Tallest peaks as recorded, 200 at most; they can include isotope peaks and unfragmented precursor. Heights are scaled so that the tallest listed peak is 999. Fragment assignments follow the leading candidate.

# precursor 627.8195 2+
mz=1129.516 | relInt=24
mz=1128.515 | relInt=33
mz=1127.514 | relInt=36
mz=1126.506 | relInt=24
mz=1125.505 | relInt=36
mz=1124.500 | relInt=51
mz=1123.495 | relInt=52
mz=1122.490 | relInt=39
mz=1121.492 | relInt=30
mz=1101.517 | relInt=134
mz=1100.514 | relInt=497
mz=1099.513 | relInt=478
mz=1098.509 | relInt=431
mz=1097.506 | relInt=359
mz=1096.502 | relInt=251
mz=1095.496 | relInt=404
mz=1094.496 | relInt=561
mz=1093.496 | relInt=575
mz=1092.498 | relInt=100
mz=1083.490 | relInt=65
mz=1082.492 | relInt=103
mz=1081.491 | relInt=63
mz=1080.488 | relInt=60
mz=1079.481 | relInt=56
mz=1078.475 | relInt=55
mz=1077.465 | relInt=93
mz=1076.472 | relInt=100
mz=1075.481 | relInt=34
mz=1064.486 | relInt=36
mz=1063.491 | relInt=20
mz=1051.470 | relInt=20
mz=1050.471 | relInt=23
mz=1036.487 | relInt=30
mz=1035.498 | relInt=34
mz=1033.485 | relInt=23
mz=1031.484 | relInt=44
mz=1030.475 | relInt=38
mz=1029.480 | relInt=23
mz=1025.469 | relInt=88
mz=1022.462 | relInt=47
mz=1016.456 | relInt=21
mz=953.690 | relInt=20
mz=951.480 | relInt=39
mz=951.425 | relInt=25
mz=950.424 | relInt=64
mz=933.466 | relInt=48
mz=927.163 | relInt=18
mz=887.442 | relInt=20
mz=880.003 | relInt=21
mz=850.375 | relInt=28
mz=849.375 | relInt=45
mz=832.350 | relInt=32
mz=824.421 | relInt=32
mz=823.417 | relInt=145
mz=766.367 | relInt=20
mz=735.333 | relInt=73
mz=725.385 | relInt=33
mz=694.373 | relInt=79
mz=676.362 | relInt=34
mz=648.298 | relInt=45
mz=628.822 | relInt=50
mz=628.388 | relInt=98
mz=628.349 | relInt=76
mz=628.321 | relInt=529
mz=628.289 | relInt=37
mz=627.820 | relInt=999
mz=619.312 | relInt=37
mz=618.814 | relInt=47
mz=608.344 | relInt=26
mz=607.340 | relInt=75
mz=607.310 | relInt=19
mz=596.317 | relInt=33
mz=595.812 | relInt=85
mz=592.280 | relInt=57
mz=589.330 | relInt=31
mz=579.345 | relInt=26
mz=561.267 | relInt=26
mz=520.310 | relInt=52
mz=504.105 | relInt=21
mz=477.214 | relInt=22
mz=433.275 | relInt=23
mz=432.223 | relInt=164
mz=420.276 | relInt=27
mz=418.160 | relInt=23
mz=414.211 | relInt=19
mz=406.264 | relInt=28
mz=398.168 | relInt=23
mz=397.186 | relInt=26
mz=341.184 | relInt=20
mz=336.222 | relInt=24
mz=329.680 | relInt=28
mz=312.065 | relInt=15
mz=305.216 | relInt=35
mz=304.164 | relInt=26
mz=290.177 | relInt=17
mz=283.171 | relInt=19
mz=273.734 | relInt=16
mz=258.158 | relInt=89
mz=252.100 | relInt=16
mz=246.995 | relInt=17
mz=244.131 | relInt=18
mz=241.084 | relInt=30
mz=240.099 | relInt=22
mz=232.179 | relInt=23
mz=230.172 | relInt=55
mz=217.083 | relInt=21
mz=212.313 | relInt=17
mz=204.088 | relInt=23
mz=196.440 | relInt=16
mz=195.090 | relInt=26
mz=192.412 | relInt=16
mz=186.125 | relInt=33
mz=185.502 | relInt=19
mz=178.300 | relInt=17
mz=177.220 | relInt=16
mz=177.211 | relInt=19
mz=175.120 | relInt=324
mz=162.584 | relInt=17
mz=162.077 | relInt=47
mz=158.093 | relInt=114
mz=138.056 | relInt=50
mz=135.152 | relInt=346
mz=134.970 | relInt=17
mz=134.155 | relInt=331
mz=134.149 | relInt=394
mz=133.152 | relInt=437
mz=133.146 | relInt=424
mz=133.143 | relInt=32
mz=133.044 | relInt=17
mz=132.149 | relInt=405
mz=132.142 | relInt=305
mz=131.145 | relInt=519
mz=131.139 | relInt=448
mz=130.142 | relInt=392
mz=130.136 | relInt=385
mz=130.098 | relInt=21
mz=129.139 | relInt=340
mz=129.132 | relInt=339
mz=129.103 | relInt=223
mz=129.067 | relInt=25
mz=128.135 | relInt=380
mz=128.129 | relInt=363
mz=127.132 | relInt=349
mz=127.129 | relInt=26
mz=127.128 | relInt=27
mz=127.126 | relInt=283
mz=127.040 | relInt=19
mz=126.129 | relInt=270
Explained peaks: tag reporter = 126.13, tag reporter = 127.13, tag reporter = 127.13, tag reporter = 127.13, tag reporter = 127.13, tag reporter = 128.13, tag reporter = 128.14, tag reporter = 129.13, tag reporter = 129.14, tag reporter = 130.14, tag reporter = 130.14, tag reporter = 131.14, tag reporter = 131.15, tag reporter = 132.14, tag reporter = 132.15, tag reporter = 133.14, tag reporter = 133.15, tag reporter = 133.15, tag reporter = 134.15, tag reporter = 134.16, tag reporter = 135.15, y1-NH3 = 158.09, y1 = 175.12, y2 = 304.16, intact tag = 305.22, b1 = 406.26, y3-H2O = 414.21, int. NSSE = 418.16, y3 = 432.22, b2 = 520.31, y4 = 561.27, a3 = 579.35, b3-H2O = 589.33, b3 = 607.34, b3 13C = 608.34, p-H2O^2 = 618.81, p-H2O^2 13C = 619.31, p^2 = 627.82, p^2 13C = 628.32, p^2 13C2 = 628.82, y5 = 648.30, b4-H2O = 676.36, b4 = 694.37, y6 = 735.33, b5 = 823.42, b5 13C = 824.42, y7-NH3 = 832.35, y7 = 849.38, y7 13C = 850.38, b6-H2O = 933.47, b6 = 951.48, b7-NH3 = 1063.49
Peptide: (tmtpro)-TNSSEQER (confidence 99%)
Mods: a TMTpro tag on the N-terminus
Formula: C43[13C]7H84N14[15N]2O21
Precursor error: +5.7 ppm
Matched intensity: 59%
Cleavages seen: 7 of 7
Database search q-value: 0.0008
From protein: WD repeat-containing protein 37 (Wdr37, Q8CBE3)
Protein positions: 28-35
Taxon: Mus musculus
Observed mass: 1253.624 Da
Residues whose order the peaks leave open: none

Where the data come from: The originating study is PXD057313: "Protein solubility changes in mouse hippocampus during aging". The sample material stems from Mus musculus. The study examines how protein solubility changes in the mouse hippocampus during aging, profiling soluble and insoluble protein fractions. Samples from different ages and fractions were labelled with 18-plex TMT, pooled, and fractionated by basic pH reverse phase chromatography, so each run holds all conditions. Experimental condition: run type: fraction series; material: hippocampus; fraction: 11. The proteins had been digested by trypsin. For these measurements the instrument was Orbitrap Exploris 480 and fragmentation was done by HCD.